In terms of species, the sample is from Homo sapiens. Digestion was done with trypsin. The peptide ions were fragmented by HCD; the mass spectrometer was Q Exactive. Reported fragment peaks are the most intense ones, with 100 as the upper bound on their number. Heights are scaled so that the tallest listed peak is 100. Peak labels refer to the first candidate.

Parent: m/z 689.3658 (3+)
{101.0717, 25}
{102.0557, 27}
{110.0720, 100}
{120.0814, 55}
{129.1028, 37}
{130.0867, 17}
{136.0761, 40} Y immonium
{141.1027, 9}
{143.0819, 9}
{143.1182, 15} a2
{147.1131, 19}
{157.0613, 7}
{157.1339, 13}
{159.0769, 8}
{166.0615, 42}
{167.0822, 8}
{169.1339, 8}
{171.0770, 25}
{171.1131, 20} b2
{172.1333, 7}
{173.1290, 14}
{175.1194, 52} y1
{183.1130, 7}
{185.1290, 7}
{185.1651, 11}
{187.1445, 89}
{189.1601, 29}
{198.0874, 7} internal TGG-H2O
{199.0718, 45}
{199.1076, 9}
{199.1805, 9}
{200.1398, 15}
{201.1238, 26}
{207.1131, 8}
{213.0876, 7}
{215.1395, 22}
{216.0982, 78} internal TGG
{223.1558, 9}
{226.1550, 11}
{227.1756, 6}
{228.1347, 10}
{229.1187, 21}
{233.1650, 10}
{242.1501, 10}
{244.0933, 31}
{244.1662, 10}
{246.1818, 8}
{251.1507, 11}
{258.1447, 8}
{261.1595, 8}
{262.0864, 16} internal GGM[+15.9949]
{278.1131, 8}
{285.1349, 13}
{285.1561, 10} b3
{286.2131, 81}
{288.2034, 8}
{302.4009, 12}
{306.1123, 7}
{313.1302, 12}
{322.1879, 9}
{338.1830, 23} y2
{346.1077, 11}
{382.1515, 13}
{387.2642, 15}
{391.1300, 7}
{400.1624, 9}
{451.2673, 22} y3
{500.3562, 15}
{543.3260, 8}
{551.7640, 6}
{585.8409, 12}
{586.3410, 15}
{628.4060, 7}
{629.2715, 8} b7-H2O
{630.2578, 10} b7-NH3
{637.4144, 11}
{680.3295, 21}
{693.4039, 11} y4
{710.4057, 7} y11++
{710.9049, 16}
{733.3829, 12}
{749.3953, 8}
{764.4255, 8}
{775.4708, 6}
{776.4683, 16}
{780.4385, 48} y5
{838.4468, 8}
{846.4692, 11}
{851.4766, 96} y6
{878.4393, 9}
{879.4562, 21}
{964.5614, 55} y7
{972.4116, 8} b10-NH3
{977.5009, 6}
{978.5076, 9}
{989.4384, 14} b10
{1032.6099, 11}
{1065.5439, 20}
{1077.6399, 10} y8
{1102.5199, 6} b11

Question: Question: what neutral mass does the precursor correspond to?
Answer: 2065.076 Da, calculated as (m/z − 1.00728) × 3.

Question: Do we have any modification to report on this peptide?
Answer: Yes. Mods: oxidation on M7 and a diglycine remnant of ubiquitin on K15.

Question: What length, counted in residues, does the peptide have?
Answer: Peptide length = 18 residues.

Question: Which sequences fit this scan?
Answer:
1. IGNTGGM[+15.9949]LDNILASK[+114.0429]LYR | 99%

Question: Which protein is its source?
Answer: ATP-citrate synthase (ACLY, P53396), residues 636 to 653.

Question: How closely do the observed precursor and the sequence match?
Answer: The calculated m/z is 689.3615, so the error is +6.3 ppm.